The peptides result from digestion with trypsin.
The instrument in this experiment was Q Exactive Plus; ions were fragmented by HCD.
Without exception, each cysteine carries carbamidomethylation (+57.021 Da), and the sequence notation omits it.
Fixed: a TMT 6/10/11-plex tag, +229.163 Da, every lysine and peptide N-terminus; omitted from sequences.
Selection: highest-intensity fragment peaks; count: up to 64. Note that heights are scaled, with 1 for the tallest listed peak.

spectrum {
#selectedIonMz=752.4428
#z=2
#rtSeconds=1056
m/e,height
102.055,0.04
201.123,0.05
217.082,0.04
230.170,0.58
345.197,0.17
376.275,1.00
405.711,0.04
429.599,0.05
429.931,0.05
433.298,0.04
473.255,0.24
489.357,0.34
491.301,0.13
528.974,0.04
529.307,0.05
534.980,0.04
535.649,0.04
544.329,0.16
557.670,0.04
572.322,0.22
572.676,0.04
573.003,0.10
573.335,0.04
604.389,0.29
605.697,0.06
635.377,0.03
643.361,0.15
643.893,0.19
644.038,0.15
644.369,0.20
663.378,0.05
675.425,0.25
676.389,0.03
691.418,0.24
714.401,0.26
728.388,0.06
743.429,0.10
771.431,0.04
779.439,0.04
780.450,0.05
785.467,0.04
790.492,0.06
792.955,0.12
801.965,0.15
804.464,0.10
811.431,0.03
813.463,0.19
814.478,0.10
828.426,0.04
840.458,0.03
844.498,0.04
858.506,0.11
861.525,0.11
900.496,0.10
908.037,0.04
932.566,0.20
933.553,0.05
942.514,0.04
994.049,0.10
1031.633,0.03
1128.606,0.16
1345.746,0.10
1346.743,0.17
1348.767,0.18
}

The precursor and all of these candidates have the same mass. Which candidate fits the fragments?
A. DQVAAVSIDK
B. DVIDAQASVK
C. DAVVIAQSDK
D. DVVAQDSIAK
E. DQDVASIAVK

Candidate A, DQVAAVSIDK.

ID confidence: 99%
Peak assignments: 376.275 [y1], 230.170 [whole tag], 604.389 [y3], 714.401 [b5], 473.255 [b2], 691.418 [y4], 572.322 [b3], 932.566 [y7], 813.463 [b6], 345.197 [b1], 1128.606 [b9], 544.329 [a3], 643.361 [b4], 491.301 [y2], 861.525 [y6], 743.429 [p-H2O^2+], 900.496 [b7], 790.492 [y5], 201.123 [internal SI], 844.498 [y6-NH3], 785.467 [a6], 1031.633 [y8]